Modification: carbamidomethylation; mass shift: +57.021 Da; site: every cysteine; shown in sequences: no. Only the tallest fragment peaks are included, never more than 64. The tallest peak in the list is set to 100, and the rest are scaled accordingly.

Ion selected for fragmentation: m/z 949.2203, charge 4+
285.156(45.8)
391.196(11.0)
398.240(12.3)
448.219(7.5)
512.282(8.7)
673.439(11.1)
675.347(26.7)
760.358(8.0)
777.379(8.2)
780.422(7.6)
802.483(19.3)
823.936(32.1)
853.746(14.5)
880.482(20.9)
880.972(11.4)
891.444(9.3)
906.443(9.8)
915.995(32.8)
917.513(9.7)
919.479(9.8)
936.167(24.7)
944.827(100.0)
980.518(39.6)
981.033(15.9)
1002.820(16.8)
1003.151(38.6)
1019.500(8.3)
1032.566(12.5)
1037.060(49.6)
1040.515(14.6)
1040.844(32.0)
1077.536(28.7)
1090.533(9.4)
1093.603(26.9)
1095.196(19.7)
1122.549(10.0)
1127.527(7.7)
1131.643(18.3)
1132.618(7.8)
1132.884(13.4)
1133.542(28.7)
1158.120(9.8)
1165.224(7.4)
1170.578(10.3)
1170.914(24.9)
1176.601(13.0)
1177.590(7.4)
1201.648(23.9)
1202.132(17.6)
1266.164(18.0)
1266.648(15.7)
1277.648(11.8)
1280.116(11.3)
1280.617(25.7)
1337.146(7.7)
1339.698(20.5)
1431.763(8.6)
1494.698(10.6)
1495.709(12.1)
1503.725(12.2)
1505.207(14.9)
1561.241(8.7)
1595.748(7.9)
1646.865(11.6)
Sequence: [Carbamyl]-LQLNYLGNYIPRFWTFETGCTVCDEGLRSLK, very strong
Elemental formula: C170H257N45O50S2
Error: +3.4 ppm
Share of listed intensity explained: 42%
Taxon: Homo sapiens
Observed mass: 3792.852 Da
Order taken from the database: L1-Q2, G7-Y9, P11-E17, G19-C20, G26-K31
Assignments:
285.156(45.8) = b2
391.196(11.0) = internal-LNY
398.240(12.3) = b3
448.219(7.5) = internal-NYLG
512.282(8.7) = b4
673.439(11.1) = y6
675.347(26.7) = b5
760.358(8.0) = unassigned
777.379(8.2) = unassigned
780.422(7.6) = unassigned
802.483(19.3) = y7
823.936(32.1) = unassigned
853.746(14.5) = y21^3
880.482(20.9) = unassigned
880.972(11.4) = unassigned
891.444(9.3) = y22^3
906.443(9.8) = unassigned
915.995(32.8) = unassigned
917.513(9.7) = y8
919.479(9.8) = unassigned
936.167(24.7) = unassigned
944.827(100.0) = unassigned
980.518(39.6) = unassigned
981.033(15.9) = unassigned
1002.820(16.8) = y25^3
1003.151(38.6) = y25^3 iso1
1019.500(8.3) = unassigned
1032.566(12.5) = unassigned
1037.060(49.6) = unassigned
1040.515(14.6) = y26^3
1040.844(32.0) = y26^3 iso1
1077.536(28.7) = y9
1090.533(9.4) = unassigned
1093.603(26.9) = unassigned
1095.196(19.7) = unassigned
1122.549(10.0) = b9
1127.527(7.7) = unassigned
1131.643(18.3) = unassigned
1132.618(7.8) = unassigned
1132.884(13.4) = y28^3
1133.542(28.7) = unassigned
1158.120(9.8) = unassigned
1165.224(7.4) = unassigned
1170.578(10.3) = y29^3
1170.914(24.9) = y29^3 iso1
1176.601(13.0) = y10
1177.590(7.4) = unassigned
1201.648(23.9) = unassigned
1202.132(17.6) = unassigned
1266.164(18.0) = unassigned
1266.648(15.7) = unassigned
1277.648(11.8) = y11
1280.116(11.3) = y21^2
1280.617(25.7) = y21^2 iso1
1337.146(7.7) = unassigned
1339.698(20.5) = unassigned
1431.763(8.6) = unassigned
1494.698(10.6) = y13
1495.709(12.1) = y13 iso1
1503.725(12.2) = y25^2
1505.207(14.9) = unassigned
1561.241(8.7) = b25^2
1595.748(7.9) = y14
1646.865(11.6) = unassigned

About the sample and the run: Source organism: Homo sapiens. Recorded for this sample: strain: U2OS; treatment: hydroxyurea; time: 24 h; extract: His10-SUMO-2 conjugate purification (denaturing). Enzymatic digestion was performed using trypsin. The fragmentation method was HCD.